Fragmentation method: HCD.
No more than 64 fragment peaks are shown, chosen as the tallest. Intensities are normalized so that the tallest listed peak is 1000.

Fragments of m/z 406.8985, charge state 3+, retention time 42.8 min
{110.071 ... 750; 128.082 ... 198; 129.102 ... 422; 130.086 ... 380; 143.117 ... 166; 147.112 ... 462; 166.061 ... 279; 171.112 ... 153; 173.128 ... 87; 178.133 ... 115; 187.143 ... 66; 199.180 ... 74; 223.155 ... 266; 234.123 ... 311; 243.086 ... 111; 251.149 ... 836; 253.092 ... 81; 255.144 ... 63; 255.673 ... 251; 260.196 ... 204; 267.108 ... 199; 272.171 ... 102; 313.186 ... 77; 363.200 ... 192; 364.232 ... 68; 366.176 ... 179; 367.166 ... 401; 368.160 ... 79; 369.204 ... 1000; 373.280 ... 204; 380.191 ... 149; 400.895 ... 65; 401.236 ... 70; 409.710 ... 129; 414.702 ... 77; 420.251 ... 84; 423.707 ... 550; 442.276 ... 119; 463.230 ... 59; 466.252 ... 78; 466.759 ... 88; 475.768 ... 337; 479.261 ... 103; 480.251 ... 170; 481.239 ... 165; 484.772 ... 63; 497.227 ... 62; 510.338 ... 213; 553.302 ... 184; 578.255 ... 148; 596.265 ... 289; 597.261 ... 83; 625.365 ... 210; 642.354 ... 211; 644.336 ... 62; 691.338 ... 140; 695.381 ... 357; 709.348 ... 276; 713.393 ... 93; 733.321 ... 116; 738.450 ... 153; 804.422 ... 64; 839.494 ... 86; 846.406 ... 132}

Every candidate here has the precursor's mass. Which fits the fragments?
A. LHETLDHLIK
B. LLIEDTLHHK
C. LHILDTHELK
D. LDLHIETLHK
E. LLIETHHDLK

The answer is A. b and y ions with a match: 20 for A, 2 for B, 7 for C, 3 for D and 4 for E.

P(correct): 99%
What each peak is:
369.204,y9³⁺
251.149,b2
110.071,immonium H
423.707,b7²⁺
147.112,y1
129.102,y1-H2O
130.086,y1-NH3
475.768,y8-H2O²⁺
709.348,b6
223.155,a2
255.673,y4²⁺
510.338,y4
625.365,y5
373.280,y3
260.196,y2
267.108,int HE
553.302,y9²⁺
366.176,int LDH
480.251,b8²⁺
481.239,b4
738.450,y6
380.191,b3
691.338,b6-H2O
846.406,b7
479.261,int LDHL
839.494,y7
420.251,y7²⁺
253.092,int DH
414.702,b7-H2O²⁺
313.186,y5²⁺
364.232,int HLI
187.143,y3²⁺
400.895,p-H2O³⁺
484.772,y8²⁺
463.230,b4-H2O